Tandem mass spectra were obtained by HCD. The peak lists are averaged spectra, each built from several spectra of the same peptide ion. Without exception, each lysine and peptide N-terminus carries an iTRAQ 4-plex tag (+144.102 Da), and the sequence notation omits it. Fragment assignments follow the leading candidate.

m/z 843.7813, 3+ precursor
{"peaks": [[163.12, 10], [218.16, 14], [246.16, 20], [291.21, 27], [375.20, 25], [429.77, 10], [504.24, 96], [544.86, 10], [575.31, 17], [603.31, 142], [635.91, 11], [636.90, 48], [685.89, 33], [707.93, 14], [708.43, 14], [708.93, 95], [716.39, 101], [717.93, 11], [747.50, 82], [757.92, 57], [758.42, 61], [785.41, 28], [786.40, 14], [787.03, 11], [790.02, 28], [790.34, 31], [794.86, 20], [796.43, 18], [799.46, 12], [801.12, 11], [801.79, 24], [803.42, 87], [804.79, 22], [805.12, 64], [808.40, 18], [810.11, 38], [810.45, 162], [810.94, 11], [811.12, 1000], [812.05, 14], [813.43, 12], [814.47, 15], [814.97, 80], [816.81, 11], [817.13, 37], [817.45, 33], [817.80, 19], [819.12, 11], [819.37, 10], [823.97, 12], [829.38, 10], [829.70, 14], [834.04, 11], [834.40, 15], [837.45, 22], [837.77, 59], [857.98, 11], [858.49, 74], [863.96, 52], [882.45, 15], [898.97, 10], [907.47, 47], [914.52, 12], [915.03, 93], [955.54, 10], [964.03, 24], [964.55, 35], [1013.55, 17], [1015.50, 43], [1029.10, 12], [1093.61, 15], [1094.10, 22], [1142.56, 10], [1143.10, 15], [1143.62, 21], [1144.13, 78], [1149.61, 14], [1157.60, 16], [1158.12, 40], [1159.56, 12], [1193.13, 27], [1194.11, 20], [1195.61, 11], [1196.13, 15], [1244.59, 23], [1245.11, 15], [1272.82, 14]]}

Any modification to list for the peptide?
Yes, it is modified: phosphorylation on S14.

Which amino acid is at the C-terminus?
Lysine, i.e. K.

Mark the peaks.
811.12,precursor-H3PO4(3+)
603.31,b4
716.39,b5
504.24,b3
708.93,y10-H3PO4(2+)
915.03,y14-H3PO4(2+)
803.42,b6
747.50,y4
814.97,y12-H3PO4(2+)
858.49,y13-H3PO4(2+)
758.42,y10(2+) 13C
837.77,precursor-H2O(3+)
757.92,y10(2+)
863.96,y12(2+)
636.90,y8-H3PO4(2+)
907.47,y13(2+)
1015.50,b8
964.55,y15-H3PO4(2+)
685.89,y8(2+)
785.41,b6-H2O
291.21,y1
375.20,b2
1094.10,y17-H3PO4(2+) 13C
246.16,b1
1013.55,y15(2+)
575.31,a4
1093.61,y17-H3PO4(2+)
218.16,a1
1159.56,b10
898.97,y13-NH3(2+)
544.86,y6-H3PO4(2+)

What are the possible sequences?
TEEVLSPDGSPSKS[Phospho]PSKK
Assignment confidence: good, 95%

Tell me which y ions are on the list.
y1, y4, y8, y10, y12, y13 and y15.

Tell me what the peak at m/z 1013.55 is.
The signal at m/z 1013.55 is annotated y15(2+): the last 15 residues (VLSPDGSPSKSPSKK), charge 2+.

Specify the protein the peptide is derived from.
Gamma-adducin (Add3, Q9QYB5), residues 668 to 685.

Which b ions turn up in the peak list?
b1, b2, b3, b4, b5, b6, b8 and b10.